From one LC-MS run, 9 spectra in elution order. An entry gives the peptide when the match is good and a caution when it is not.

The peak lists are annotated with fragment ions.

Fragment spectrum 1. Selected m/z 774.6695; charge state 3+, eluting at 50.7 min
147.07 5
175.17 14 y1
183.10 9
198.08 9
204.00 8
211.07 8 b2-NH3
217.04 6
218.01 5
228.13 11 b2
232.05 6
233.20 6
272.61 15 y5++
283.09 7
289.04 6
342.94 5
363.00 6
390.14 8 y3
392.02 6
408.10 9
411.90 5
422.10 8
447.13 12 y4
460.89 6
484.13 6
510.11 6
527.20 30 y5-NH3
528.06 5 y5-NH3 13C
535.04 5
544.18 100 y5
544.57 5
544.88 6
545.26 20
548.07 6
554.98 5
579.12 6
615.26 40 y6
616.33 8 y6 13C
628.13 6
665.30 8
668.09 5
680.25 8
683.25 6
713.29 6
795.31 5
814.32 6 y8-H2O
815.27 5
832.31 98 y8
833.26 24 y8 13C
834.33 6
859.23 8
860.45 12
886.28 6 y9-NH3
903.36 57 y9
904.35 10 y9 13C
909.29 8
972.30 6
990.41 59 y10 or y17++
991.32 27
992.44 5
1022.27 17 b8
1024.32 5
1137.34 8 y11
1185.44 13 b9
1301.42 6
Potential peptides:
  INN[Deamidated]C[Carbamidomethyl]KFDEYFSAGC[Carbamidomethyl]APGSQR (confidence 85%)
Theoretical neutral mass: 2320.9841 Da | Intensity explained: 64% | Order not fixed by the main ion series: I1-N2, N3-E8, F10-S11, G13-C14, S18-Q19

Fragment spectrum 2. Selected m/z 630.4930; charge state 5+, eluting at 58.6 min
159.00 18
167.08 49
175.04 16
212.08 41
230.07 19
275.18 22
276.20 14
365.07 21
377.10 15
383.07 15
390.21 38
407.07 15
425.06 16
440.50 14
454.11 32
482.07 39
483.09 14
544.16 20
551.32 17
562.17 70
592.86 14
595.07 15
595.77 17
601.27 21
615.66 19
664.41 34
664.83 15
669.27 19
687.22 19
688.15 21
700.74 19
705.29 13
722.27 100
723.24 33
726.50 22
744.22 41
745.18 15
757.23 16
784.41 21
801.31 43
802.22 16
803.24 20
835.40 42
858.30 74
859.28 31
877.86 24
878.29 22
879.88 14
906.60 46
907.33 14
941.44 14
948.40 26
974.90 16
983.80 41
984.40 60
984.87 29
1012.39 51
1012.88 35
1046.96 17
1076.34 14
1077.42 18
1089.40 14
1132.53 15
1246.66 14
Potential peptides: none found

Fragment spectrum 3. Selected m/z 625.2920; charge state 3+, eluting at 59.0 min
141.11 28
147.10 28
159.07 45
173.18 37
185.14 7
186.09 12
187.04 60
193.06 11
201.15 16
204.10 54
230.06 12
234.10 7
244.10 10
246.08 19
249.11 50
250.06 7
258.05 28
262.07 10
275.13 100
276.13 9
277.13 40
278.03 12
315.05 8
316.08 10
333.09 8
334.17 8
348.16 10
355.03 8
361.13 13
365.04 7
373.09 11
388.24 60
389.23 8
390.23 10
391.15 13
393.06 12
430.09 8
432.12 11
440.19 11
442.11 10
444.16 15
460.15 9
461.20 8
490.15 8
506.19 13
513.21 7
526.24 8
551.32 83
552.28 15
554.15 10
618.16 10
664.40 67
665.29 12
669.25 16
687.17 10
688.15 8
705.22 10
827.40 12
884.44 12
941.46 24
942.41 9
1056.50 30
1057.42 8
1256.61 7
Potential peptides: not identified

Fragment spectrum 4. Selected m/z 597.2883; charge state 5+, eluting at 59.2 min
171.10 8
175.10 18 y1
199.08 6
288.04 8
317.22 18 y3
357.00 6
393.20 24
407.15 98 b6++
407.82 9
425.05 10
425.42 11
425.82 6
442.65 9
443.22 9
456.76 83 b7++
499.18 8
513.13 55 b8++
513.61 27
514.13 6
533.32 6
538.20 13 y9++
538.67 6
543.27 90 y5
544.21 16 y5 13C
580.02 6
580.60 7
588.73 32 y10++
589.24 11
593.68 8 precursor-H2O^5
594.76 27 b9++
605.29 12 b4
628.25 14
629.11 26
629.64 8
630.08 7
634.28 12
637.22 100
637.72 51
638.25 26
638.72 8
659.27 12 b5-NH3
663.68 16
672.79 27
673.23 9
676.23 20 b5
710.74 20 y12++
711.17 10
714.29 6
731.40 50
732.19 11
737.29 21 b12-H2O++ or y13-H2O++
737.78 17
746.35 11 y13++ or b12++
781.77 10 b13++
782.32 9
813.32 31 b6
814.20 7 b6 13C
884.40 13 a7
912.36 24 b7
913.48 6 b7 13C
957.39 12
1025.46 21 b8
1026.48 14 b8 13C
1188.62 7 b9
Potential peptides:
  [Carbamidomethyl]-FREDAHVLYSSEAFPTNFRDPEAAR (confidence 70%)

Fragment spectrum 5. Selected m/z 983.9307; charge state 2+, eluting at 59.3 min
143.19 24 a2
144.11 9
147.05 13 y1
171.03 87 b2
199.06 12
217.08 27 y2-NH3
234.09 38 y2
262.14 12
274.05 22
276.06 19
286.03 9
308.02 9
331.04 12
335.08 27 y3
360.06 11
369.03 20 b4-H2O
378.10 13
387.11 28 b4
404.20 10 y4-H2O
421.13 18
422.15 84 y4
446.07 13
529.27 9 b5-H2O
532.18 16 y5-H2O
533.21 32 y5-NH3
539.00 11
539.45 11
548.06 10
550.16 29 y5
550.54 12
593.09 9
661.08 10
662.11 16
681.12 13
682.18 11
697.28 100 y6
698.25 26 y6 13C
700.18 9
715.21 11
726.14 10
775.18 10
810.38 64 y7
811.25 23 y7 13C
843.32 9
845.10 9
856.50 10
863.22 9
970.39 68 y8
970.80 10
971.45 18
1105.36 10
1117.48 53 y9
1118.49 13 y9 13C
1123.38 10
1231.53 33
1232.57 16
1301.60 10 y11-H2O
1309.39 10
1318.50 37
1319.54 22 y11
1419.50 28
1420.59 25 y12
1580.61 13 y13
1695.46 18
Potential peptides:
  AVTDC[Carbamidomethyl]TSN[Deamidated]FC[Carbamidomethyl]LFQSTSK (confidence 95%)
Theoretical neutral mass: 1965.8448 Da | Intensity explained: 62% | Order not fixed by the main ion series: A1-V2, T3-D4, S7-N8

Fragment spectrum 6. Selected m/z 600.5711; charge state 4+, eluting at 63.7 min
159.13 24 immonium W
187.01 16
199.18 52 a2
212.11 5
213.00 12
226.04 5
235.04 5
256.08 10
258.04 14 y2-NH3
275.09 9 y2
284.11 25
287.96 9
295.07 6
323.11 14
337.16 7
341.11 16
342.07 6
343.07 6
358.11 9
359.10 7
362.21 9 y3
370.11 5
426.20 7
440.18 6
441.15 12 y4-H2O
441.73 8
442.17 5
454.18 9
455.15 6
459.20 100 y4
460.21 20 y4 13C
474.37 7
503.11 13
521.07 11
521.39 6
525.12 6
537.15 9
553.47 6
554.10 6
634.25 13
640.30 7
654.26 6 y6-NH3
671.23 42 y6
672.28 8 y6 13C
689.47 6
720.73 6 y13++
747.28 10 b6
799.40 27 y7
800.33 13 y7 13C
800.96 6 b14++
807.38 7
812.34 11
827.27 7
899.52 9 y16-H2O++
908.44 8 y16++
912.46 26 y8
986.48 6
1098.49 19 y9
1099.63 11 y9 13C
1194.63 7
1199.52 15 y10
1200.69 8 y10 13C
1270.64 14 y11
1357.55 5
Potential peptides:
  LLN[Deamidated]NKYPDAVATWLKPDPSQK (confidence 55%)
  LLNN[Deamidated]KYPDAVATWLKPDPSQK (confidence 35%)
The doubt is over which residue is modified.

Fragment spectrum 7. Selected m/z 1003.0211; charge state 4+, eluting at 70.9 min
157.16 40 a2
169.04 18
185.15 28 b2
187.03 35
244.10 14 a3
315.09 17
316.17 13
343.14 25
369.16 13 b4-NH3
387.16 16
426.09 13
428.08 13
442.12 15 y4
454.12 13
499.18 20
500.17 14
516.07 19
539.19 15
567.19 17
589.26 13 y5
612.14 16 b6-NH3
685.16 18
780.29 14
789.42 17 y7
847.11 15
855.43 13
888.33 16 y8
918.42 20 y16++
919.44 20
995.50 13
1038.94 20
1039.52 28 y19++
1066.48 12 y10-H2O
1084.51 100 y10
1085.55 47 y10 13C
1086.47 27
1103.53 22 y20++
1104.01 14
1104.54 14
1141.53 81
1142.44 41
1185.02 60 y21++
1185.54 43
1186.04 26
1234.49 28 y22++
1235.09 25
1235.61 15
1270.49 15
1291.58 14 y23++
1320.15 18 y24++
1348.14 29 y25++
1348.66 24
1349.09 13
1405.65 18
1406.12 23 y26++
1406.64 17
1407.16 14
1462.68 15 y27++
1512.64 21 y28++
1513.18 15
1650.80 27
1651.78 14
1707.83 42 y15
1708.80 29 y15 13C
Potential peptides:
  AISNNEADAVTLDGGLVYEAGLKPNNLK[Carbamidomethyl]PVVAEFHGTK (confidence 45%)
  AISNNEADAVTLDGGLVYEAGLK[Carbamidomethyl]PNNLKPVVAEFHGTK (confidence 20%)
The doubt is over which residue is modified.

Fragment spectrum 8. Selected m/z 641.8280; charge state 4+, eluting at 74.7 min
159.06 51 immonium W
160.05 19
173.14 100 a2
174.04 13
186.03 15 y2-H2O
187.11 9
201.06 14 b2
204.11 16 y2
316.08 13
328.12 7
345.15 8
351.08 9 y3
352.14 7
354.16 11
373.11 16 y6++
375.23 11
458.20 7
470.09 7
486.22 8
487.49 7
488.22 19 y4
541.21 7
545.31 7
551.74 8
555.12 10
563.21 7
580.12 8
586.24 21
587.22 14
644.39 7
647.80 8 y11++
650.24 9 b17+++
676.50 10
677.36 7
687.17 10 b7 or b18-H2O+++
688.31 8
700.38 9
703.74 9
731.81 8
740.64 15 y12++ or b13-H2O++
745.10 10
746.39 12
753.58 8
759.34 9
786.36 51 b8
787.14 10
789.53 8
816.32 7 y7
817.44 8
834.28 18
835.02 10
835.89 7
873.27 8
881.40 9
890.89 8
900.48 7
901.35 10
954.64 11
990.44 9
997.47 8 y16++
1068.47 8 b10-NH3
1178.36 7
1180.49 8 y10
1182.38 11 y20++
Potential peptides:
  TVGGKEDVIWE[Carbamidomethyl]LLNHAQEHFGK (confidence 35%)
  TVGGKEDVIWELLNH[Carbamidomethyl]AQEHFGK (confidence 30%)
The doubt is over which residue is modified.

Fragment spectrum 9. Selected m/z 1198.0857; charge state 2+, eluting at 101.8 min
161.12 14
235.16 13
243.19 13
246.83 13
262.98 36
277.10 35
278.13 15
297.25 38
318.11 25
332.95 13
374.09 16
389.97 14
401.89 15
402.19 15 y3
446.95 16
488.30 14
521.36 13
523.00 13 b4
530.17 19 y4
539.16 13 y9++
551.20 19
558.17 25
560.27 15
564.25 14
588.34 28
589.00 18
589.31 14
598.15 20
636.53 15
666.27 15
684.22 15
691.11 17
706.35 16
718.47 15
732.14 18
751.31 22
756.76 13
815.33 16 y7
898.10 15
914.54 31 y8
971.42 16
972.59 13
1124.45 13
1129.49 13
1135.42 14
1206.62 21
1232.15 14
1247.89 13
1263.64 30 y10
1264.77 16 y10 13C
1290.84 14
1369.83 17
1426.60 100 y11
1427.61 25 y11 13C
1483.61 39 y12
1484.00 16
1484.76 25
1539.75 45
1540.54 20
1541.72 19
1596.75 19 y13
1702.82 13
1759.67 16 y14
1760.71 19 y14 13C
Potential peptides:
  MDFELYLGYE[Carbamidomethyl]YVTALQNLR (confidence 55%)

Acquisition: Enzyme used for proteolysis: trypsin. Fragmented using HCD. Fragments were measured at unit resolution, so match them within 0.5 m/z.